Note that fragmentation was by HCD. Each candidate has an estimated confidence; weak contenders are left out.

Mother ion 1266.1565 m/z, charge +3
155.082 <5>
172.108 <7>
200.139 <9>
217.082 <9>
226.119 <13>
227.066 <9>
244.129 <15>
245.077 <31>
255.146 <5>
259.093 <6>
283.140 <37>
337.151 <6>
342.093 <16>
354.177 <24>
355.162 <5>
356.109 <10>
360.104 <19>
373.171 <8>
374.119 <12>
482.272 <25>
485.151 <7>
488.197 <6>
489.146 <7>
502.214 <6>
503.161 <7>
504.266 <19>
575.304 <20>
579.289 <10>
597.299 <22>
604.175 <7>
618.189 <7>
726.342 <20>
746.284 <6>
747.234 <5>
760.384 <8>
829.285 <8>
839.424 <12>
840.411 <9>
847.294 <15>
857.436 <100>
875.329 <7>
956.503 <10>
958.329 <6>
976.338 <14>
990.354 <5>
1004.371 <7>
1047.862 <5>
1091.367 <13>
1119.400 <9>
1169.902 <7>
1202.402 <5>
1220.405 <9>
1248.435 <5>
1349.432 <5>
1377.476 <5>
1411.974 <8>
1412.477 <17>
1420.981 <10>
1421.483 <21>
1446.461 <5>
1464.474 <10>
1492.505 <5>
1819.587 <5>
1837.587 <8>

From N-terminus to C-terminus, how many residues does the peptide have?
Number of residues: 32.

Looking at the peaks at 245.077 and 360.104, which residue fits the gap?
They sit 115.027 apart, and that matches aspartate (D) (residue mass 115.027).

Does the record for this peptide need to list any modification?
The answer is no.

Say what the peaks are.
504.266	y4
575.304	y5 +A
760.384	y7 +GQ
857.436	y8 +P
956.503	y9 +V
245.077	b2 +ED
360.104	b3 +D
489.146	b4 +E
604.175	b5 +D
847.294	b7 +KD
976.338	b8 +E
1091.367	b9 +D
1220.405	b10 +E
1464.474	b12 +ED
1837.587	b15 +EED
1047.862	b17^2 +KE
1169.902	b19^2 +ED
1420.981	b23^2
839.424	y8-H2O
840.411	y8-NH3
227.066	b2-H2O
342.093	b3-H2O
829.285	b7-H2O
958.329	b8-H2O
1202.402	b10-H2O
1446.461	b12-H2O
1819.587	b15-H2O
1411.974	b23-H2O^2
1412.477	b23-NH3^2
217.082	a2
155.082	int. PG
200.139	int. AK
244.129	int. DK
259.093	int. EE
283.140	int. PGQ
354.177	int. PGQA
355.162	int. EDK-H2O
356.109	int. EDE-H2O
373.171	int. EDK
374.119	int. EDE
482.272	int. PGQAK
488.197	int. DEDK
502.214	int. EEDK
503.161	int. EDEE
597.299	int. PGQAKD
1421.483	b23^2 13C

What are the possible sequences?
  EDDEDKDEDEEDEEDKEEDEEEDVPGQAKDEL: confident, 99%

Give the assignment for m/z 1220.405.
m/z 1220.405 is labelled b10, which refers to the first 10 residues (EDDEDKDEDE), charge 1+.

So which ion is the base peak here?
You are looking at y8 at m/z 857.436, which corresponds to the last 8 residues (PGQAKDEL), charge 1+.

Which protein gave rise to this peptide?
Calreticulin (CALR, P27797), residues 386 to 417.

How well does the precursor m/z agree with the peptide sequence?
Error in ppm: +1.8 (calculated m/z 1266.1543).